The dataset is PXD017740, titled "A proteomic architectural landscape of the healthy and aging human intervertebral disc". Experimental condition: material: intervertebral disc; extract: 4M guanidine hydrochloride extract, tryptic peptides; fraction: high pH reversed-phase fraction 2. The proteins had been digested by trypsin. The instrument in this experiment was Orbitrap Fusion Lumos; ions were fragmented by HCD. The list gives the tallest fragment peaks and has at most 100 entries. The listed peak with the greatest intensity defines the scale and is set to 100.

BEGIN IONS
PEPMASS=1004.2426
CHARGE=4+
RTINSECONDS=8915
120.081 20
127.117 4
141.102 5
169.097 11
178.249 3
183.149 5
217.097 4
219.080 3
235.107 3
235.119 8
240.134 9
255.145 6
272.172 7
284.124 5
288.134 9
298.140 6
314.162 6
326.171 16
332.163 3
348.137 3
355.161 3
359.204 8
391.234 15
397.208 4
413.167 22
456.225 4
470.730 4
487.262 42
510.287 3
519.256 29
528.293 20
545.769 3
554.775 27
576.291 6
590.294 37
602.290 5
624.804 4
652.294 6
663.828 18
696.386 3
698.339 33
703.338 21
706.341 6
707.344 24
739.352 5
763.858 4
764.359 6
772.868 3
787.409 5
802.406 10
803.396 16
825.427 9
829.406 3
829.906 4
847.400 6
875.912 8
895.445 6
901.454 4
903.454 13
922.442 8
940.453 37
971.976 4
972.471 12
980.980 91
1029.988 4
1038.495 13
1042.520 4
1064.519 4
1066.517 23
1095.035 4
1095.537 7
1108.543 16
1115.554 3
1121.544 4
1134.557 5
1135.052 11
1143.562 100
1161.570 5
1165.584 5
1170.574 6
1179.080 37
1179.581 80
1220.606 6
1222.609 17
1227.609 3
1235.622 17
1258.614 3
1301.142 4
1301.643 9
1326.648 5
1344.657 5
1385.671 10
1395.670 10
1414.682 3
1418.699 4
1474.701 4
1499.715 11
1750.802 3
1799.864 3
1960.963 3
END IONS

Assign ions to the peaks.
y2 at 272.17 | y3 at 359.20 | y4 at 487.26 | y5 at 602.29 | y6 at 703.34 | y7 at 802.41 | y8 at 903.45 | y9 at 1066.52 | y10 at 1165.58 | y11 at 1222.61 | y12 at 1385.67 | y13 at 1499.72 | y14++ at 847.40 | y15 at 1750.80 | y15++ at 875.91 | y17 at 1960.96 | y17++ at 980.98 | y18++ at 1038.50 | y19++ at 1095.04 | y20++ at 1143.56 | y21++ at 1179.08 | y22++ at 1235.62 | y23++ at 1301.14 | y24++ at 1344.66 | b2 at 235.12 | b5 at 528.29 | b7 at 696.39 | b8 at 825.43 | b9 at 940.45 | b9++ at 470.73 | b10++ at 519.26 | b11 at 1108.54 | b11++ at 554.78 | b12 at 1179.58 | b12++ at 590.29 | b13 at 1326.65 | b13++ at 663.83 | b14++ at 707.34 | b15++ at 772.87 | b16++ at 829.41 | y2-NH3 at 255.15 | y17-H2O++ at 971.98 | y17-NH3++ at 972.47 | y18-NH3++ at 1029.99 | y20-H2O++ at 1134.56 | y20-NH3++ at 1135.05 | y21-NH3++ at 1170.57 | b3-H2O at 314.16 | b5-H2O at 510.29 | b9-H2O at 922.44 | b11-H2O++ at 545.77 | b12-H2O at 1161.57 | b14-H2O at 1395.67 | b14-H2O++ at 698.34 | b15-H2O++ at 763.86 | int PA-CO at 141.10 | int PA at 169.10 | int FS-H2O at 217.10 | int SM at 219.08 | int FS at 235.11 | int PAA at 240.13 | int DPA at 284.12 | int PAE at 298.14 | int PLD at 326.17 | int SML at 332.16 | int DPAA at 355.16 | int PPPV at 391.23 | int VPAE at 397.21 | int PAED at 413.17 | int PLGH[Carbamidomethyl]N at 576.29 | int PLGH[Carbamidomethyl]NY at 739.35 | F immonium at 120.08 | b15-H2O++ isotope at 764.36 | b16++ isotope at 829.91 | y19++ isotope at 1095.54 | y23++ isotope at 1301.64

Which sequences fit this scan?
HPPPVPAEDPAAFSMLAPLDPLGH[Carbamidomethyl]NYGVYTVTDQSPR
Chance of being right: 0.90

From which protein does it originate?
Cartilage intermediate layer protein 2 (CILP2, Q8IUL8), residues 1034 to 1070.

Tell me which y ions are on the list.
y2, y3, y4, y5, y6, y7, y8, y9, y10, y11, y12, y13, y14, y15, y17, y18, y19, y20, y21, y22, y23 and y24.

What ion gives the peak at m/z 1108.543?
At m/z 1108.543: b11, corresponding to the first 11 residues (HPPPVPAEDPA), charge 1+.

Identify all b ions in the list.
b2, b5, b7, b8, b9, b10, b11, b12, b13, b14, b15 and b16.